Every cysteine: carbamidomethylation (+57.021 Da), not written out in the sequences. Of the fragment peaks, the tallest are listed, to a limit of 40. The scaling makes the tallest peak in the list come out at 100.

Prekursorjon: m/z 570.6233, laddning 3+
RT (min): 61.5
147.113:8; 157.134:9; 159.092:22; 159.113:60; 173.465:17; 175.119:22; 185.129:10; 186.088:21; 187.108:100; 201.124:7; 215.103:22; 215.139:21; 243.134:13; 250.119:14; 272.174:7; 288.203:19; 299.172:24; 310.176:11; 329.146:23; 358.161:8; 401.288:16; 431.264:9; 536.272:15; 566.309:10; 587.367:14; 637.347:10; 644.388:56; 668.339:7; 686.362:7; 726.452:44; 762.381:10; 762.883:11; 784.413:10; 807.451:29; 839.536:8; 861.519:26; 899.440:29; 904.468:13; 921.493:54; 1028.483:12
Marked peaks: 147.113 y1 +K | 310.176 y2 +Y | 536.272 y4 +PE | 668.339 y10(2+) | 762.381 y12(2+) +TS | 187.108 b2 +SV | 1028.483 b9-H2O | 159.113 a2 | 159.092 Imm-W | 762.883 y12(2+) 13C
Peptide: SVTSWADLWKPEYK, 90%
PTMs: none; Chemical formula: C81H116N18O23; Error: +1.2 ppm; Bond coverage: 5 of 13; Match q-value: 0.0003; Precursor neutral mass: 1708.848 Da

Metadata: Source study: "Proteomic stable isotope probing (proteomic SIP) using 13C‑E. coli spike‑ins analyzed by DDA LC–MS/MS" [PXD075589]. The protein sample was treated with trypsin for digestion. The instrument was Orbitrap Fusion, and the fragmentation method was HCD.